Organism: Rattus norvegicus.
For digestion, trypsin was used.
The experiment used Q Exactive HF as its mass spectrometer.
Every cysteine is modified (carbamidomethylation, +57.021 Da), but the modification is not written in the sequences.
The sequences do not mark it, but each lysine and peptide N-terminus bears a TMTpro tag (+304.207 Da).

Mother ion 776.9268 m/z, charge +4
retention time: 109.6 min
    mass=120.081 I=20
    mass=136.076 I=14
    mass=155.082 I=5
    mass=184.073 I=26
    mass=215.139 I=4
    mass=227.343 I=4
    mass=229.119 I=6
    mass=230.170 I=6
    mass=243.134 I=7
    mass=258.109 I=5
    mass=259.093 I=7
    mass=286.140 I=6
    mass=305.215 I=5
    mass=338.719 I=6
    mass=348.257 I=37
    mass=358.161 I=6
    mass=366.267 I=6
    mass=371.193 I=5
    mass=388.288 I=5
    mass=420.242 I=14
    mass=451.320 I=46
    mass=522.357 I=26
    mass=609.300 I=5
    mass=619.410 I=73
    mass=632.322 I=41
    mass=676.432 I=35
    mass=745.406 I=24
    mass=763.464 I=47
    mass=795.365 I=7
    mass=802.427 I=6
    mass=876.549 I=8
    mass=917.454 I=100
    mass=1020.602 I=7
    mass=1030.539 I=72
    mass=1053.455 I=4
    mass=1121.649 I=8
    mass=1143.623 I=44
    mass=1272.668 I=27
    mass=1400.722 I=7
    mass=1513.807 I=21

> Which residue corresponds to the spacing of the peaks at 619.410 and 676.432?
Between the peaks lies a gap of 57.022, matching glycine (G), for which the residue mass is 57.021.

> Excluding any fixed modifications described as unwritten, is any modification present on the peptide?
No reportable modification.

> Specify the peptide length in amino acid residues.
Residue count: 24.

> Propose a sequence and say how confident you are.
{"DPDIGDLLEQLVEEITGSLSGPAK": 0.99}

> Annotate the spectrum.
917.454: b6 | 619.410: y3 | 1030.539: b7 | 763.464: y5 | 451.320: y1 | 1143.623: b8 | 632.322: b3 | 676.432: y4 | 1272.668: b9 | 522.357: y2 | 745.406: b4 | 1513.807: b11 | 420.242: b1 | 876.549: y6 | 1121.649: y9 | 1400.722: b10 | 1020.602: y8 | 243.134: internal-LE | 259.093: internal-EE | 229.119: internal-DI | 338.719: y4 2+ | 286.140: internal-DIG | 358.161: internal-VEE | 802.427: b5 | 258.109: internal-EQ | 305.215: whole tag | 155.082: internal-GP | 371.193: internal-LEQ | 215.139: internal-IT

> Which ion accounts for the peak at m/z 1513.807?
Peak m/z 1513.807 -> b11: the first 11 residues (DPDIGDLLEQL), charge 1+.

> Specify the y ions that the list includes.
y1, y2, y3, y4, y5, y6, y8 and y9.

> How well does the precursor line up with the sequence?
Compared with the calculated m/z (776.9269), the error amounts to -0.2 ppm.

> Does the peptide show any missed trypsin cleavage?
There are none.